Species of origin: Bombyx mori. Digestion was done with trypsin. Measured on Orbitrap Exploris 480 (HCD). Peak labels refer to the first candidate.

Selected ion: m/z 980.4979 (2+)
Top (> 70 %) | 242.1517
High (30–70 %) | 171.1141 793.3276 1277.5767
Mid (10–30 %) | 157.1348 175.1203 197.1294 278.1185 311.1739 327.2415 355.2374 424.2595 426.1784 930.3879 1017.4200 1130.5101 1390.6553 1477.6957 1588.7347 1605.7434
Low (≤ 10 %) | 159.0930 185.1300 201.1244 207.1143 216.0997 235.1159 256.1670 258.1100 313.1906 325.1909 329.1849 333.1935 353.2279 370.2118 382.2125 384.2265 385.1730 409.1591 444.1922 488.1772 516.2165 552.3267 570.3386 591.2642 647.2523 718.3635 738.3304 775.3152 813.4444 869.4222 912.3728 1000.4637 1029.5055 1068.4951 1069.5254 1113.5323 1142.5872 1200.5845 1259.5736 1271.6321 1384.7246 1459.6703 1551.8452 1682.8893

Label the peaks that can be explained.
{"242.1517": "b3", "171.1141": "b2", "793.3276": "y7", "1277.5767": "y11", "1477.6957": "y13", "327.2415": "a4", "157.1348": "internal-AI-CO", "1017.4200": "y9", "278.1185": "y2", "1588.7347": "y14-NH3", "1130.5101": "y10", "355.2374": "b4", "311.1739": "internal-IQS-H2O", "930.3879": "y8", "1605.7434": "y14", "1390.6553": "y12", "185.1300": "internal-AI", "516.2165": "internal-PTGEM", "385.1730": "internal-PTGE", "256.1670": "internal-AAI", "329.1849": "internal-IQS", "313.1906": "internal-AIQ", "1459.6703": "y13-H2O", "912.3728": "y8-H2O", "216.0997": "internal-QS", "1259.5736": "y11-H2O", "384.2265": "internal-AAIQ", "1551.8452": "b15", "775.3152": "y7-H2O", "409.1591": "y3", "1682.8893": "b16", "201.1244": "internal-SI"}

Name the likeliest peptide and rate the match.
VAAIQSIFISHPTGEMMQ
Estimated confidence: 99%

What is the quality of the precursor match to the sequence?
Calc. m/z 980.4870, error +11.1 ppm.